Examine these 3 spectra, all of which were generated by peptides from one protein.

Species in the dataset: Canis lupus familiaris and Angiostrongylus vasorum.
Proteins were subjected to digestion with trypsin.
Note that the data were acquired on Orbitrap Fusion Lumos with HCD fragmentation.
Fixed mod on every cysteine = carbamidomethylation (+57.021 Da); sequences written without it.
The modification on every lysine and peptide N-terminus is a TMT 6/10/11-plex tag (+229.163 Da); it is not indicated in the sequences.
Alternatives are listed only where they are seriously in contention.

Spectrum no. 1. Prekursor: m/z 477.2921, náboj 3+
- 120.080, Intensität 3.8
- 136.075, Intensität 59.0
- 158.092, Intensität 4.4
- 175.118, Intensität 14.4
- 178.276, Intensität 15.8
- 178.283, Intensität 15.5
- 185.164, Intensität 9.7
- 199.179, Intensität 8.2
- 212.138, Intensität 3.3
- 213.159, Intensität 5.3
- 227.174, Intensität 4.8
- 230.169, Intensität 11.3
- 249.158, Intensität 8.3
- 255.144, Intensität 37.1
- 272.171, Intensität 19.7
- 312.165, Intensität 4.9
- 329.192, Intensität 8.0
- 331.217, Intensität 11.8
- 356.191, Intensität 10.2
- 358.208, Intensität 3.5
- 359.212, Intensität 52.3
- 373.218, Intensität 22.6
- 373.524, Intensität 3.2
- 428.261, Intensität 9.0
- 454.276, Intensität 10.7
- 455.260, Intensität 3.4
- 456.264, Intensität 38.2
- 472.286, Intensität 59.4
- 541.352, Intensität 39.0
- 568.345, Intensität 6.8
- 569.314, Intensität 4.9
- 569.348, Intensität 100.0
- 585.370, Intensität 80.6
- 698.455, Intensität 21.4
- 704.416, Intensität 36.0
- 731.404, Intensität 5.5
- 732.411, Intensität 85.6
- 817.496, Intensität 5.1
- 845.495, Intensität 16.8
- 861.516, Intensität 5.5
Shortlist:
1. EPLYILVTPR (confidence 99%)
Fragment ions: 136.075 Y immonium, 158.092 y1-NH3, 175.118 y1, 185.164 int(LV-CO), 199.179 int(IL-CO), 213.159 int(LV), 227.174 int(IL), 230.169 tag ion, 255.144 y2-NH3, 272.171 y2, 331.217 a1, 356.191 y3-NH3, 359.212 b1, 373.218 y3, 454.276 y4-H2O, 455.260 y4-NH3, 456.264 b2, 472.286 y4, 541.352 a3, 568.345 y5-NH3, 569.348 b3, 585.370 y5, 698.455 y6, 704.416 a4, 732.411 b4, 817.496 a5, 845.495 b5, 861.516 y7

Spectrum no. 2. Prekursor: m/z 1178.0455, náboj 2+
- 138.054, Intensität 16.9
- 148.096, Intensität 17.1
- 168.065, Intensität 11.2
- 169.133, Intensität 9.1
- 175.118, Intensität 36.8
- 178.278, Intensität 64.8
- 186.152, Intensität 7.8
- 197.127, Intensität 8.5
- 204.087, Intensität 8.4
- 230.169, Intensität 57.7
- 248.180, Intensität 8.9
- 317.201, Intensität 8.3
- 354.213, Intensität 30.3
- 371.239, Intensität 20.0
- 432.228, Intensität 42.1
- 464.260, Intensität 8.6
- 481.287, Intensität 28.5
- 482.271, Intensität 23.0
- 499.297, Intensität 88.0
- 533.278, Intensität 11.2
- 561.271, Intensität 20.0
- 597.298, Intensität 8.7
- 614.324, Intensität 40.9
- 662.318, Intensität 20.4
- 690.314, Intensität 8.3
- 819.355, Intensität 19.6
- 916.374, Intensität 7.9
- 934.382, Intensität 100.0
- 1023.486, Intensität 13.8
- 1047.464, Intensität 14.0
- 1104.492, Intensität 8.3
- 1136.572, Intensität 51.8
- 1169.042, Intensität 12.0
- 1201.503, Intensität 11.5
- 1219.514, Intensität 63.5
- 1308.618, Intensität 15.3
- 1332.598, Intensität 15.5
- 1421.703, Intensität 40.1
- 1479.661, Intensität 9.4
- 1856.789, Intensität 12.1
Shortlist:
1. SDEEEDLGDIFFDDQPVR (confidence 99%)
Fragment ions: 169.133 int(PV-CO), 175.118 y1, 197.127 int(PV), 230.169 tag ion, 317.201 b1, 354.213 y3-NH3, 371.239 y3, 432.228 b2, 481.287 y4-H2O, 482.271 y4-NH3, 499.297 y4, 533.278 a3, 561.271 b3, 597.298 y5-NH3, 614.324 y5, 662.318 a4, 690.314 b4, 819.355 b5, 916.374 b6-H2O, 934.382 b6, 1023.486 y8, 1047.464 b7, 1104.492 b8, 1136.572 y9, 1169.042 precursor-H2O++, 1201.503 b9-H2O, 1219.514 b9, 1308.618 y11, 1332.598 b10, 1421.703 y12, 1479.661 b11, 1856.789 b14

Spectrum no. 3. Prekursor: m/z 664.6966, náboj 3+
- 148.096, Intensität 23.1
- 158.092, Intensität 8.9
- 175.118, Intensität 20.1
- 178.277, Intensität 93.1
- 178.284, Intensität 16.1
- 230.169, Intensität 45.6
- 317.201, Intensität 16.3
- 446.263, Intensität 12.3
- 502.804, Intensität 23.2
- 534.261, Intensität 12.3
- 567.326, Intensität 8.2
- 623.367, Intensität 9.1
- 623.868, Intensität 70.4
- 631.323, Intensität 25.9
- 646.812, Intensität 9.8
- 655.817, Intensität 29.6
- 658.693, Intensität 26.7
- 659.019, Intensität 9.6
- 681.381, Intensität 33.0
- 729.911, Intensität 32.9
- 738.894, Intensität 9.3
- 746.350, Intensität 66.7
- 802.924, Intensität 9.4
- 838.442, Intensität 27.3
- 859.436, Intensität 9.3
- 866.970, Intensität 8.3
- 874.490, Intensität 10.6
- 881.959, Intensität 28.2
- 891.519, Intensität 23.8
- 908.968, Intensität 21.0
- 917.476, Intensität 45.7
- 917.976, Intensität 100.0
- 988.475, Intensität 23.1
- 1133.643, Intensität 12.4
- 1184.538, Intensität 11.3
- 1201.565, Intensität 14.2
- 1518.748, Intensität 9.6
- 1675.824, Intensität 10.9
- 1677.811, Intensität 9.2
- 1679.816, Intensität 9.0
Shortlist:
1. SAQDDIEIKASGSGR (confidence 99%)
Fragment ions: 158.092 y1-NH3, 175.118 y1, 230.169 tag ion, 317.201 b1, 446.263 y7++, 502.804 y8++, 534.261 y6, 567.326 y9++, 623.868 y10++, 631.323 b4, 658.693 precursor-H2O+++, 659.019 precursor-NH3+++, 681.381 y11++, 729.911 b9++, 738.894 y12++, 746.350 b5, 802.924 y13++, 838.442 y14++, 859.436 b6, 874.490 y7-NH3, 891.519 y7, 988.475 b7, 1133.643 y9

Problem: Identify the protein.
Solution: Complement C3 (LOC484960, A0A8C0P4C6, Canis lupus).